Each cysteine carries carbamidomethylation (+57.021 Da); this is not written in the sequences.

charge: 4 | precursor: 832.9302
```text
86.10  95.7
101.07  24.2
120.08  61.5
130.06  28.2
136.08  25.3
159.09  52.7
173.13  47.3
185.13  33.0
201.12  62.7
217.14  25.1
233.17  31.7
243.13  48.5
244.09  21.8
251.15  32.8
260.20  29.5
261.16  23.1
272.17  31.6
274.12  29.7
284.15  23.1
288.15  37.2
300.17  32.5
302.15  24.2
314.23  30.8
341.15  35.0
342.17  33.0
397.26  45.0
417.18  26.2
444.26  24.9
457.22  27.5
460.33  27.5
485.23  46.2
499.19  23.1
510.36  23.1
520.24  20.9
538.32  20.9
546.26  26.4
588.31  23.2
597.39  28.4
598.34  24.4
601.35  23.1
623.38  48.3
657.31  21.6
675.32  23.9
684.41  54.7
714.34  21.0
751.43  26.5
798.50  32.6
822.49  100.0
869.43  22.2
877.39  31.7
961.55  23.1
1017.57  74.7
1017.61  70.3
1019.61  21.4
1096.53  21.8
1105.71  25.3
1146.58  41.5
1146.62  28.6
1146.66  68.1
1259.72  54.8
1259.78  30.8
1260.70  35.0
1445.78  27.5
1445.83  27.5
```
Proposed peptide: SIIFASWSAGDFGSVGATEWLEGYLSSLHLK
P(correct): 0.90
Share of listed intensity explained: 31% | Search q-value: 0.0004 | Order taken from the database: S1-I2, I3-E19, G23-L25, S26-L28, L30-K31
Annotated peaks:
```text
86.10  95.7 <imm(L/I)>
101.07  24.2 <?>
120.08  61.5 <imm(F)>
130.06  28.2 <?>
136.08  25.3 <imm(Y)>
159.09  52.7 <?>
173.13  47.3 <a2>
185.13  33.0 <?>
201.12  62.7 <b2>
217.14  25.1 <?>
233.17  31.7 <?>
243.13  48.5 <?>
244.09  21.8 <AGD internal>
251.15  32.8 <?>
260.20  29.5 <y2>
261.16  23.1 <?>
272.17  31.6 <?>
274.12  29.7 <?>
284.15  23.1 <?>
288.15  37.2 <?>
300.17  32.5 <?>
302.15  24.2 <?>
314.23  30.8 <?>
341.15  35.0 <?>
342.17  33.0 <?>
397.26  45.0 <y3>
417.18  26.2 <TEW internal>
444.26  24.9 <?>
457.22  27.5 <?>
460.33  27.5 <?>
485.23  46.2 <?>
499.19  23.1 <?>
510.36  23.1 <?>
520.24  20.9 <?>
538.32  20.9 <?>
546.26  26.4 <?>
588.31  23.2 <?>
597.39  28.4 <?>
598.34  24.4 <?>
601.35  23.1 <?>
623.38  48.3 <?>
657.31  21.6 <?>
675.32  23.9 <?>
684.41  54.7 <y6>
714.34  21.0 <?>
751.43  26.5 <?>
798.50  32.6 <?>
822.49  100.0 <?>
869.43  22.2 <?>
877.39  31.7 <?>
961.55  23.1 <?>
1017.57  74.7 <y9>
1017.61  70.3 <?>
1019.61  21.4 <?>
1096.53  21.8 <?>
1105.71  25.3 <?>
1146.58  41.5 <y21-NH3(2+)>
1146.62  28.6 <y10>
1146.66  68.1 <?>
1259.72  54.8 <y11>
1259.78  30.8 <?>
1260.70  35.0 <?>
1445.78  27.5 <y12>
1445.83  27.5 <?>
```

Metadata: The sample analysed here came from Homo sapiens. The digesting enzyme was trypsin. What were the spectra measured on? TripleTOF 5600.